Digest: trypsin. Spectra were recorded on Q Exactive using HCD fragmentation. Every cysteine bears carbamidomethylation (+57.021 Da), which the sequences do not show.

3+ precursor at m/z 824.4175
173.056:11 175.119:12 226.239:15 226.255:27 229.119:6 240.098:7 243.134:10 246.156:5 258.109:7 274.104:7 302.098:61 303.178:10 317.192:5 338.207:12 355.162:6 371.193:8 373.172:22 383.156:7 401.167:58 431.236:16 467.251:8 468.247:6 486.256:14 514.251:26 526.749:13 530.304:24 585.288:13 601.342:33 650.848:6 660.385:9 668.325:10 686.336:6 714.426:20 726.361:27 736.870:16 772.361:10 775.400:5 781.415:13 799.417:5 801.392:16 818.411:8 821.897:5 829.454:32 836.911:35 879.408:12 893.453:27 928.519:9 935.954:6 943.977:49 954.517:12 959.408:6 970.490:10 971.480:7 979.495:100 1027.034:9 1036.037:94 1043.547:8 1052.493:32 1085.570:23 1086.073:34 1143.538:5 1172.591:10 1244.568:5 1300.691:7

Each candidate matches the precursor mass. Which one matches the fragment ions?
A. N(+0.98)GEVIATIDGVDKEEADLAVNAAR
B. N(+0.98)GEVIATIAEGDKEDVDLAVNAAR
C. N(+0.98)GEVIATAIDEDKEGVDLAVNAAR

B
How many b and y ions does each candidate match? 25 for A, 32 for B and 26 for C.

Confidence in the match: 0.98
Peaks accounted for: 173.06 = b2, 175.12 = y1, 229.12 = internal-EV, 240.10 = internal-AEG-H2O, 246.16 = y2, 258.11 = internal-AEG, 274.10 = a3, 302.10 = b3, 317.19 = y3, 371.19 = internal-IAEG, 373.17 = a4, 383.16 = b4-H2O, 401.17 = b4, 431.24 = y4, 486.26 = a5, 514.25 = b5, 530.30 = y5, 585.29 = b6, 601.34 = y6, 650.85 = y12++, 668.33 = b7-H2O, 686.34 = b7, 714.43 = y7, 736.87 = y14++, 772.36 = b15++, 781.42 = b8-H2O, 799.42 = b8, 801.39 = y15++, 818.41 = precursor-H2O+++, 821.90 = b16++, 829.45 = y8, 836.91 = y16++, 879.41 = b17++, 893.45 = y17++, 928.52 = y9, 935.95 = b18++, 943.98 = y18++, 970.49 = y19-H2O++, 979.50 = y19++, 1027.03 = y20-H2O++, 1036.04 = y20++, 1043.55 = y10, 1085.57 = y21++, 1086.07 = y21++ iso1, 1172.59 = y11, 1300.69 = y12